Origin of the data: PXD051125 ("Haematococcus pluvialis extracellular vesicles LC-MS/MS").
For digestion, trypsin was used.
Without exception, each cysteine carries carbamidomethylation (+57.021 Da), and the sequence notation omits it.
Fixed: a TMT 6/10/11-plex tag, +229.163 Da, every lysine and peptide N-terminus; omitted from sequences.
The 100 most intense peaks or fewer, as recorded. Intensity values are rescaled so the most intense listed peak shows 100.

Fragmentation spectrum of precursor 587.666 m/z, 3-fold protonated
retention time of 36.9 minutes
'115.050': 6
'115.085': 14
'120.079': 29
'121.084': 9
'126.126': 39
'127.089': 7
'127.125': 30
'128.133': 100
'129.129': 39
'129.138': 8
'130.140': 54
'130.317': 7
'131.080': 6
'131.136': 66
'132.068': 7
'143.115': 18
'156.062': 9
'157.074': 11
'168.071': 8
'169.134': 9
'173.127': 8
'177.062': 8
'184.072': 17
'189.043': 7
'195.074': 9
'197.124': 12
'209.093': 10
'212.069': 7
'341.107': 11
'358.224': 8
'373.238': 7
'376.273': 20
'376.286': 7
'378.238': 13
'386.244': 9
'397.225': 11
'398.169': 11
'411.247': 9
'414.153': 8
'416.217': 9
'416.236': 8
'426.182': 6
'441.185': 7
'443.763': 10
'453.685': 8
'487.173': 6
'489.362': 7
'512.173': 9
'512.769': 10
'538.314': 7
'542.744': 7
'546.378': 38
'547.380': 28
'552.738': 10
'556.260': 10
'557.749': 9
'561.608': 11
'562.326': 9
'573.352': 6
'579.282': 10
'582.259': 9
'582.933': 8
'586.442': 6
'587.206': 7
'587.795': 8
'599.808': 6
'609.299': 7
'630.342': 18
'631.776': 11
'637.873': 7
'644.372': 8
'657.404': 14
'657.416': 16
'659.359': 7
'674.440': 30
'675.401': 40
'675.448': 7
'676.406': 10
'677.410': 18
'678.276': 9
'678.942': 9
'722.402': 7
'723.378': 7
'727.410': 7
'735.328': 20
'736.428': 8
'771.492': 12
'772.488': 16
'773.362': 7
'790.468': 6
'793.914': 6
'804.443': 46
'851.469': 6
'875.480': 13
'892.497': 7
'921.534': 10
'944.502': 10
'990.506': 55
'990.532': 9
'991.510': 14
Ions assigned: y1+ +K at 376.273; y2+ +I at 489.362; y3+ +G at 546.378; y4+ +Q at 674.440; y5+ +P at 771.492; y5++ at 386.244; y6++ +D at 443.763; b1+ +Q at 358.224; b4+ +LGF at 675.401; b5+ +E at 804.443; b6+ +A at 875.480; b7+ +D at 990.506; y4-NH3+ at 657.416; DPQG internal at 398.169; immonium F at 120.079; reporter ion at 126.126; reporter ion at 127.125; reporter ion at 128.133; reporter ion at 129.129; reporter ion at 129.138; reporter ion at 130.140; reporter ion at 131.136; y3+ 13C at 547.380; y4+ 13C at 675.448; b4+ 13C at 676.406; b7+ 13C at 991.510
Sequences that fit:
1) QLGFEADPQGIK | 99%
Modifications: only the fixed ones; Molecular formula: C74[13C]8H131N17[15N]2O23; Theoretical neutral mass: 1759.9874 Da; Matched intensity: 52%; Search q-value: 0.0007